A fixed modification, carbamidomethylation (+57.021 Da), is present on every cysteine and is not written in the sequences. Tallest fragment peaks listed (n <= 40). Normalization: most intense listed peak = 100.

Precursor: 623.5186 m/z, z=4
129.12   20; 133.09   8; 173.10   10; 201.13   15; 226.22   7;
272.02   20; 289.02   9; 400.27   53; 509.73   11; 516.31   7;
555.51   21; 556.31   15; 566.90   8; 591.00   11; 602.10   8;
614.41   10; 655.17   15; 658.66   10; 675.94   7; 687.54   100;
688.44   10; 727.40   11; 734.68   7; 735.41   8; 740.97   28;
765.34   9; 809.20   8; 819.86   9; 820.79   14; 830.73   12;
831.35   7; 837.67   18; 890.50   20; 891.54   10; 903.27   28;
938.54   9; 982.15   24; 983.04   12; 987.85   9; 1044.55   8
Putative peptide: [+43.0058]-DICPSAMGYHNQGHDSYDPKR (prob. 0.80)
Peak annotations: 687.54 (y_18^3+), 400.27 (y_3), 903.27 (y_15^2+), 740.97 (y_19^3+), 982.15 (y_17^2+), 272.02 (b_2), 837.67 (y_14^2+), 655.17 (y_17^3+), 727.40 (y_12^2+), 658.66 (y_11^2+), 938.54 (y_16^2+), 765.34 (y_6), 602.10 (y_10^2+), 809.20 (y_13^2+)

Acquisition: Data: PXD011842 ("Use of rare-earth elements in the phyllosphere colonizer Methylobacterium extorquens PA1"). This sample is of Methylorubrum extorquens PA1 origin. Sample details: strain: PA1; material: bacterial cells; setting: in planta (Arabidopsis thaliana phyllosphere). Enzyme: trypsin. The peptide ions were fragmented by HCD; the mass spectrometer was Orbitrap Fusion. The fragment scans are low resolution (about ±0.5 m/z).